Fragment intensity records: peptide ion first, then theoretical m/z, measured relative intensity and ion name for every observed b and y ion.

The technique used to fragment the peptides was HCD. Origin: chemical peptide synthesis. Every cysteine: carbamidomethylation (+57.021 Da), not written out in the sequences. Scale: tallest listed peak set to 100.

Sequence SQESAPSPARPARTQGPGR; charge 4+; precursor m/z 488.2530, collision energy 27
[578.971,100] "y17 3+"
[535.957,43] "y16 3+"
[483.267,21] "y14 3+"
[216.098,14] "b2"
[506.946,9] "y15 3+"
[345.140,3] "b3"
[421.906,1] "y12 3+"

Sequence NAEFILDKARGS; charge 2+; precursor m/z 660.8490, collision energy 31
[746.416,100] "y7"
[186.087,75] "b2"
[315.130,75] "b3"
[1006.568,67] "y9"
[859.500,64] "y8"
[633.331,61] "y6"
[518.305,53] "y5"
[568.309,44] "y10 2+"
[462.198,39] "b4"
[503.788,33] "y9 2+"
[1135.611,33] "y10"
[603.828,22] "y11 2+"
[390.210,19] "y4"
[575.282,19] "b5"
[430.253,11] "y8 2+"
[579.817,11] "b10 2+"
[931.488,11] "b8"
[319.172,6] "y3"

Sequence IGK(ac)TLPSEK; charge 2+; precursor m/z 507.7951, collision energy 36
[460.240,100] "y4"
[901.499,35] "y8"
[674.372,27] "y6"
[573.324,16] "y5"
[341.218,14] "b3"
[363.187,9] "y3"
[844.477,7] "y7"
[147.113,6] "y1"
[171.113,6] "b2"
[276.155,6] "y2"
[422.742,4] "y7 2+"

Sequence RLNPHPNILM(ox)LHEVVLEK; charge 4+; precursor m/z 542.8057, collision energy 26
[517.625,100] "y13 3+"
[618.347,71] "b5"
[775.934,57] "y13 2+"
[147.113,29] "y1"
[309.677,29] "b5 2+"
[527.949,29] "b13 3+"
[560.972,29] "b14 3+"
[593.994,29] "b15 3+"
[484.935,14] "b12 3+"
[631.689,14] "b16 3+"
[674.703,14] "b17 3+"
[716.419,14] "y6"

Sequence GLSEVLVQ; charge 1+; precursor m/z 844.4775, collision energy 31
[486.256,100] "b5"
[387.187,63] "b4"
[599.340,51] "b6"
[147.076,48] "y1"
[246.145,34] "y2"
[171.113,30] "b2"
[258.145,23] "b3"
[698.408,18] "b7"
[359.229,15] "y3"

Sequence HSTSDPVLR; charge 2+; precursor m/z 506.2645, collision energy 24
[484.324,100] "y4"
[874.463,76] "y8"
[528.205,67] "b5"
[787.431,67] "y7"
[225.098,61] "b2"
[686.383,13] "y6"
[175.119,12] "y1"
[599.351,8] "y5"
[326.146,2] "b3"
[837.410,2] "b8"

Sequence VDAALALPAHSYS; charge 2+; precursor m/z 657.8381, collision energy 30
[661.294,100] "y6"
[286.140,64] "b3"
[215.103,40] "b2"
[845.415,38] "y8"
[774.378,36] "y7"
[357.177,33] "b4"
[493.204,26] "y4"
[958.499,22] "y9"
[541.298,14] "b6"
[470.261,12] "b5"
[1029.536,8] "y10"
[1100.573,5] "y11"
[564.241,4] "y5"
[1215.600,3] "y12"
[654.382,2] "b7"
[106.050,1] "y1"

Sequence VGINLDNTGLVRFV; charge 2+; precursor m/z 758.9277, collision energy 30
[1020.547,100] "y9"
[690.430,55] "y6"
[905.520,51] "y8"
[1247.674,51] "y11"
[1133.631,47] "y10"
[421.256,43] "y3"
[384.224,37] "b4"
[791.477,31] "y7"
[520.324,27] "y4"
[270.181,21] "b3"
[497.308,13] "b5"
[633.408,12] "y5"
[612.335,9] "b6"
[265.155,8] "y2"
[157.097,7] "b2"
[1417.780,6] "y13"
[700.388,5] "b13 2+"
[626.854,4] "b12 2+"
[726.378,4] "b7"

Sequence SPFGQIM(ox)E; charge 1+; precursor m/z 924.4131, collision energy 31
[517.241,100] "b5"
[630.325,52] "b6"
[295.096,44] "y2"
[408.180,29] "y3"
[389.182,27] "b4"
[185.092,22] "b2"
[332.160,17] "b3"
[837.381,12] "y7"
[593.260,9] "y5"
[536.238,7] "y4"
[777.360,7] "b7"